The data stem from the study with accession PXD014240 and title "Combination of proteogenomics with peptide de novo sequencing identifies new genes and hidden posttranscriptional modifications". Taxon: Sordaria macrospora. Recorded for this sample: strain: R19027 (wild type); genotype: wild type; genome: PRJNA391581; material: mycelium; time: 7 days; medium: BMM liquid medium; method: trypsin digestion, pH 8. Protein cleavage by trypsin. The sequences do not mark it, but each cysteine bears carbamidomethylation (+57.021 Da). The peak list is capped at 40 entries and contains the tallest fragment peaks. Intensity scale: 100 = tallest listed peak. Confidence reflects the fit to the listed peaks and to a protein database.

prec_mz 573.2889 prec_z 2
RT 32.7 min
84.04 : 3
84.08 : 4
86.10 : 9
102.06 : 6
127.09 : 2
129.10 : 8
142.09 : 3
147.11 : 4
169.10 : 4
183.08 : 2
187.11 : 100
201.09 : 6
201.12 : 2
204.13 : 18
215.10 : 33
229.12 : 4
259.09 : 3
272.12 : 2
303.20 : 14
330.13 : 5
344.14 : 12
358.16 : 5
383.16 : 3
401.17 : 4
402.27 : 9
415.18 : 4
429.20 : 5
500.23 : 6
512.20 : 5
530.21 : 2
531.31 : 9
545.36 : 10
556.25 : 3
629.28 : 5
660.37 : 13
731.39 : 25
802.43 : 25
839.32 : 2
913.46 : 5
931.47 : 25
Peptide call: DVEAAEEVVGK
Probability correct: 99%
Other candidates: nothing close
Theoretical neutral mass: 1144.5612 Da | Cleavages seen: 8 of 10 | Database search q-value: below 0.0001 | Source protein: Ubiquitin-like domain-containing protein (SMACR_02336, A0A8S8ZYD1) | Residues: 251-261 | Neutral mass: 1144.563 Da
Identified fragments: a2 at 187.11; b2 at 215.10; y9 at 931.47; y8 at 802.43; y7 at 731.39; y2 at 204.13; y3 at 303.20; b3 at 344.14; y4 at 402.27; y5 at 531.31; y1-H2O at 129.10; imm E at 102.06; internal EA at 201.09; internal AEEV at 429.20; internal AEE at 330.13; internal EEV at 358.16; y9-H2O at 913.46; b4 at 415.18; internal VE at 229.12; imm K-NH3 at 84.08; y1 at 147.11; internal EAAE at 401.17; internal EE at 259.09; imm E-H2O at 84.04; internal EA-H2O at 183.08; internal VE-CO at 201.12; internal EAA at 272.12